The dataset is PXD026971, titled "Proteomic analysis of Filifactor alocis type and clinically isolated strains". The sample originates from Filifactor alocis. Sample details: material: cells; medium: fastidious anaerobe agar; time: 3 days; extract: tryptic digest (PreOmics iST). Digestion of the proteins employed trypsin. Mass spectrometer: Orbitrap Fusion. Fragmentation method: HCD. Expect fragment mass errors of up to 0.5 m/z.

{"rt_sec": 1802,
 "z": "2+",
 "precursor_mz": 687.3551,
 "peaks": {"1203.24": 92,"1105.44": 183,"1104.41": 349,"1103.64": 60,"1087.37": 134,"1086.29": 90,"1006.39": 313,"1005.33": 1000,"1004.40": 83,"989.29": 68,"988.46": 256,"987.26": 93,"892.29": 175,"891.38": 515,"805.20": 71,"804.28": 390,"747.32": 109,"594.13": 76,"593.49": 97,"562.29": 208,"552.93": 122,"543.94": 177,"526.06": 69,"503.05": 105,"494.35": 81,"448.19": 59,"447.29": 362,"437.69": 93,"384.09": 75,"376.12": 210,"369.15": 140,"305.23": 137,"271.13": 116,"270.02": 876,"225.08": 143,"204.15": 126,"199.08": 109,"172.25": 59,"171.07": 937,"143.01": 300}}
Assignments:
- a2, 143.01
- b2, 171.07
- y2, 204.15
- b3, 270.02
- y3, 305.23
- b4, 369.15
- y4, 376.12
- y5, 447.29
- y5 M+1, 448.19
- y11-H2O++, 494.35
- y11++, 503.05
- y12++, 552.93
- y6, 562.29
- y13-H2O++, 593.49
- y8, 747.32
- y9, 804.28
- y9 M+1, 805.20
- y10, 891.38
- y10 M+1, 892.29
- y11-H2O, 987.26
- y11-NH3, 988.46
- y11-NH3 M+1, 989.29
- y11, 1005.33
- y11 M+1, 1006.39
- y12-NH3, 1087.37
- y12, 1104.41
- y12 M+1, 1105.44
Call: AVVVNSGNAN[Deamidated]AATGK, very likely, 95%
Theoretical neutral mass: 1372.6947 Da | Cleavages seen: 11 of 14 | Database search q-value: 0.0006 | Protein match: Arginine biosynthesis bifunctional protein ArgJ (argJ, D6GTX8) | Protein positions: 76-90 | Order not shown by the fragments: A1-V2, N8-A9, G14-K15